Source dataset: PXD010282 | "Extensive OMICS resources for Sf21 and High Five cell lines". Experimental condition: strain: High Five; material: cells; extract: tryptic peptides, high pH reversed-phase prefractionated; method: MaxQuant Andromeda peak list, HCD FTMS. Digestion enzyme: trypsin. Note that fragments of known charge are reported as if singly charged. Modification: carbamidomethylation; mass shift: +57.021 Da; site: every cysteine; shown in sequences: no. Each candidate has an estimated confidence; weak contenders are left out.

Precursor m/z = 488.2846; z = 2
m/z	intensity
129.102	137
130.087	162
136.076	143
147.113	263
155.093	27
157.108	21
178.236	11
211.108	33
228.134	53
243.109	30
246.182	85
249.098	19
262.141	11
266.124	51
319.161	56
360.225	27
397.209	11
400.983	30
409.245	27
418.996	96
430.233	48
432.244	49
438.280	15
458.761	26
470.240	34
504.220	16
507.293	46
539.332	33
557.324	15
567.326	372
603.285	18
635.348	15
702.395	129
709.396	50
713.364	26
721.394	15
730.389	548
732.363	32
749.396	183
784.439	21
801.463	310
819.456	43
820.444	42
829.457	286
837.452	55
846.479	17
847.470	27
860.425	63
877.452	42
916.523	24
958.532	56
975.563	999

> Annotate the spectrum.
| m/z | ion |
|---|---|
| 147.113 | y1 +K |
| 246.182 | y2 +V |
| 409.245 | y3 +Y |
| 819.456 | y7 |
| 438.280 | b4 |
| 567.326 | b5 +E |
| 730.389 | b6 +Y |
| 829.457 | b7 +V |
| 129.102 | y1-H2O |
| 130.087 | y1-NH3 |
| 713.364 | b6-NH3 |
| 539.332 | a5 |
| 702.395 | a6 |
| 801.463 | a7 |
| 975.563 | precursor |
| 136.076 | Imm-Y |

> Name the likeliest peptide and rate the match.
RPIAEYVK, probability 99%

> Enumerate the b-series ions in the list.
b4, b5, b6 and b7.